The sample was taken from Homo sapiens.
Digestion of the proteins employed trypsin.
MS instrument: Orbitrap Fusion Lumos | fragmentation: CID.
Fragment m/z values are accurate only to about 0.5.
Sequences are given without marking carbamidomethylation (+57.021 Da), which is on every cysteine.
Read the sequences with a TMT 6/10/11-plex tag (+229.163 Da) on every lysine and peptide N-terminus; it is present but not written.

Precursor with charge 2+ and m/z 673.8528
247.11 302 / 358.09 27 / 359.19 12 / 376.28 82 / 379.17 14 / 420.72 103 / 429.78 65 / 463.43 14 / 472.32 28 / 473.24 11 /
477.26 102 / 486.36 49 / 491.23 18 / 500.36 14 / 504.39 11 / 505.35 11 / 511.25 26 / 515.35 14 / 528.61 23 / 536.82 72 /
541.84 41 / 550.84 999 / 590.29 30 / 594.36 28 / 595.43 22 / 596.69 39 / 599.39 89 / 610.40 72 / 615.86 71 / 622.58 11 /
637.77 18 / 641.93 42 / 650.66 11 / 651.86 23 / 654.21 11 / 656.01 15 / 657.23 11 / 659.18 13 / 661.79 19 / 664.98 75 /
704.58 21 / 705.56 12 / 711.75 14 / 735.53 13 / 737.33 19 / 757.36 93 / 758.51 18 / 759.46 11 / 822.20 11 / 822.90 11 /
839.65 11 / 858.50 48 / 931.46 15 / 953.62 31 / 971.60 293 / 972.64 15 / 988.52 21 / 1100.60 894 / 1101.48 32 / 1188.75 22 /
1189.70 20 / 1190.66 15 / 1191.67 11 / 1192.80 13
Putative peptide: SGHVFTIEPM
Confidence in the match: very high, 99%
Modified residues: only the fixed ones; Elemental formula: C58[13C]4H96N13[15N]O17S; Matched intensity: 80%; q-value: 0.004; From protein: Methionine aminopeptidase 1 (METAP1, P53582); Protein positions: 320-329; Species: Homo sapiens; Precursor neutral mass: 1345.691 Da; Residues the ladder does not order: S1-H3
Identified fragments: 247.11 y(2); 358.09 y(3)-H2O; 376.28 y(3); 420.72 b(6)-H2O++; 429.78 b(6)++; 477.26 b(7)-H2O++; 486.36 b(7)++; 511.25 b(3); 550.84 b(8)++; 590.29 y(5); 599.39 b(9)++; 610.40 b(4); 664.98 prec-H2O++; 757.36 b(5); 758.51 b(5) isotope; 858.50 b(6); 953.62 b(7)-H2O; 971.60 b(7); 972.64 b(7) isotope; 1100.60 b(8); 1101.48 b(8) isotope